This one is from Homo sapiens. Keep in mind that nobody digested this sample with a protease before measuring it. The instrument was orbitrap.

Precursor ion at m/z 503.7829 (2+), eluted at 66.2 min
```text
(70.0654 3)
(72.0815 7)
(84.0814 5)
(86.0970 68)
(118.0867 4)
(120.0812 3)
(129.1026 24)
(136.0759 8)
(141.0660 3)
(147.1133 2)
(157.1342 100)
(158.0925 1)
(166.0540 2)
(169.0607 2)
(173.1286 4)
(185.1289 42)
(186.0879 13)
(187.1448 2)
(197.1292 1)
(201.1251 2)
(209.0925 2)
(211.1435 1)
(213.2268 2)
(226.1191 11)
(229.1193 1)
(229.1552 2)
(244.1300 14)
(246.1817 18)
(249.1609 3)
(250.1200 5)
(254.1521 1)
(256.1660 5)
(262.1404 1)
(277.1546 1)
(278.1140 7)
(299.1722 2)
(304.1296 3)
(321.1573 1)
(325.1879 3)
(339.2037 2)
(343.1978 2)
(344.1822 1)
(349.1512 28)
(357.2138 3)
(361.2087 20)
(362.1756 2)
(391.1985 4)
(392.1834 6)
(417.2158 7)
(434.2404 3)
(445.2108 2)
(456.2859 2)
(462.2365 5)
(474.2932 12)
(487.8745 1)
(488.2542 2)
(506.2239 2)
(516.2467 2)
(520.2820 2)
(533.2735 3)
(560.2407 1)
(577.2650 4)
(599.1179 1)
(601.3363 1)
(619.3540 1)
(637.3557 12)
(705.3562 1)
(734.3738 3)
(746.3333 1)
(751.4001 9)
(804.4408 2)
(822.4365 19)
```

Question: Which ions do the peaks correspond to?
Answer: {"118.09": "y1 +V", "246.18": "y2 +K", "361.21": "y3 +D", "474.29": "y4 +L", "822.44": "y7 +YNA", "185.13": "b2 +AL", "462.24": "b4 +YN", "533.27": "b5 +A", "229.16": "y2-NH3", "343.20": "y3-H2O", "344.18": "y3-NH3", "456.29": "y4-H2O", "445.21": "b4-NH3", "516.25": "b5-NH3", "157.13": "a2", "434.24": "a4", "158.09": "internal NA-CO", "186.09": "internal NA", "201.13": "internal LD-CO", "229.12": "internal LD", "244.13": "internal DK", "249.16": "internal LY-CO", "250.12": "internal YN-CO", "277.15": "internal LY", "278.11": "internal YN", "299.17": "internal NAL", "349.15": "internal YNA", "357.21": "internal LDK", "391.20": "internal LYN", "72.08": "immonium V", "84.08": "immonium K-NH3", "86.10": "immonium L/I", "136.08": "immonium Y"}

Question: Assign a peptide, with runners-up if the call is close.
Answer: ALYNALDKV, almost certain, 99%

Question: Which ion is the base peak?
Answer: The signal at m/z 157.1342 corresponds to a2, namely the first 2 residues (AL), charge 1+, minus CO.

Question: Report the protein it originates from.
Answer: Dolichyl pyrophosphate Glc1Man9GlcNAc2 alpha-1,3-glucosyltransferase (ALG8, Q9BVK2), residues 287 to 295.